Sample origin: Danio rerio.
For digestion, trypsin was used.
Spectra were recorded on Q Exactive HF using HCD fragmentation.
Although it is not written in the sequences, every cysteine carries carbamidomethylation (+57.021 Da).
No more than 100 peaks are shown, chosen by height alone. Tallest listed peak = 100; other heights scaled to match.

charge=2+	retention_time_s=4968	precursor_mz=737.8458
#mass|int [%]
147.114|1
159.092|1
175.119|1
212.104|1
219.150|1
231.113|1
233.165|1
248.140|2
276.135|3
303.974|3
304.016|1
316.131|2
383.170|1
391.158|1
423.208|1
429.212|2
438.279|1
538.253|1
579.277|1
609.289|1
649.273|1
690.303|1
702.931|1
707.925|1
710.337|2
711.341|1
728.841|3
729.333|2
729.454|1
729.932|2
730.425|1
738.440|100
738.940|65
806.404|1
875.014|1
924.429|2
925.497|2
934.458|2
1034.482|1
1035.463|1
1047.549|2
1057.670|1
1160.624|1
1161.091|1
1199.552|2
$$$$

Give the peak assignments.
147.114 = y1 +K, 538.253 = y4 +DFE, 609.289 = y5 +A, 710.337 = y6 +T, 924.429 = y8 +DV, 276.135 = b2 +QF, 423.208 = b3 +F, 1199.552 = b10, 1034.482 = y9-H2O, 1035.463 = y9-NH3, 649.273 = b5-NH3, 248.140 = a2, 728.841 = precursor-H2O++, 729.333 = precursor-NH3++, 711.341 = y6 iso1

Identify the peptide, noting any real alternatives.
- QFFQDVTADFEK: high

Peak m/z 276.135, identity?
At m/z 276.135: b2, corresponding to the first 2 residues (QF), charge 1+.

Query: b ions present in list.
b2, b3 and b10.

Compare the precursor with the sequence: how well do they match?
Against the calculated m/z of 737.8461, the error is -0.4 ppm.